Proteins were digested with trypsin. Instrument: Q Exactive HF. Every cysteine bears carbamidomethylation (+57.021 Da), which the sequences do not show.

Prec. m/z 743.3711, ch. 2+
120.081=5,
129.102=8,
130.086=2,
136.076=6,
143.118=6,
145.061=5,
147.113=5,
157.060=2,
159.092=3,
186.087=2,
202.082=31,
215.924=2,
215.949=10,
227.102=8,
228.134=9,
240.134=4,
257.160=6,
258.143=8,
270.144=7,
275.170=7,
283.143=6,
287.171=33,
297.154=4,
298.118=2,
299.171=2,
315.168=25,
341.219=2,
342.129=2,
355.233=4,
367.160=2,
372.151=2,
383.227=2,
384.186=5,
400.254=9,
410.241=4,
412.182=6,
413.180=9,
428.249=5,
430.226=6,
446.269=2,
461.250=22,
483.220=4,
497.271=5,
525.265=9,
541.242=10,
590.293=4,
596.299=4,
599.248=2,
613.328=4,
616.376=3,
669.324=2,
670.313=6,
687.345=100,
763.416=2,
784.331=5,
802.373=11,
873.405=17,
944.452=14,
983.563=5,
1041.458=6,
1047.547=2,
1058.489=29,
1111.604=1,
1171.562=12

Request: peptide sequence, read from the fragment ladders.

For precursor m/z 743.3711 and charge 2+: neutral mass 1484.728 Da.

Start at 19.018 (water plus a proton) and follow the y series from the C-terminus:
y1 147.113: +128.095 = K
y2 275.170: +128.057 = Q
y3 461.250: +186.080 = W
y4 590.293: +129.043 = E
y5 687.345: +97.052 = P
y6 802.373: +115.028 = D
y7 873.405: +71.032 = A
y8 944.452: +71.047 = A
y9 1058.489: +114.037 = N
y10 1171.562: +113.073 = L/I
Subtracting the last y ion from MH+: 314.17 = a gap that fits K + W (order open)

b-ion ladder, read starting at the N-terminus, from a single proton (1.007):
b2 145.061: +144.054 = a gap that fits G + S (order open)
b3 202.082: +57.021 = G
b4 315.168: +113.086 = L/I
b5 428.249: +113.081 = L/I
b7 613.328: +185.079 = a gap that fits A + N, or G + Q (order open)

From these steps alone: [gap 144.054]GLLNAADPEWQK. Leu and Ile weigh the same, so both are written L.

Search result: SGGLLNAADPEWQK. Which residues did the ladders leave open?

The gap of 144.054 is SG, calculated 144.053.
Calculated mass 1484.726 Da; observed 1484.728 Da.

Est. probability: 99%
Peak annotations: y1 147.113 | y2 275.170 | y3 461.250 | y4 590.293 | y5 687.345 | y6 802.373 | y7 873.405 | y8 944.452 | y9 1058.489 | y10 1171.562 | b2 145.061 | b3 202.082 | b4 315.168 | b5 428.249 | b7 613.328 | y1-H2O 129.102 | y1-NH3 130.086 | y2-H2O 257.160 | y2-NH3 258.143 | y5-NH3 670.313 | y9-NH3 1041.458 | b4-H2O 297.154 | b5-H2O 410.241 | b6-NH3 525.265 | b7-NH3 596.299 | a4 287.171 | a5 400.254 | int. NA 186.087 | int. PE 227.102 | int. LN 228.134 | int. LNA 299.171 | int. LLN 341.219 | int. DPE 342.129 | int. NAAD 372.151 | int. PEW 413.180 | int. PEWQ 541.242 | imm. W 159.092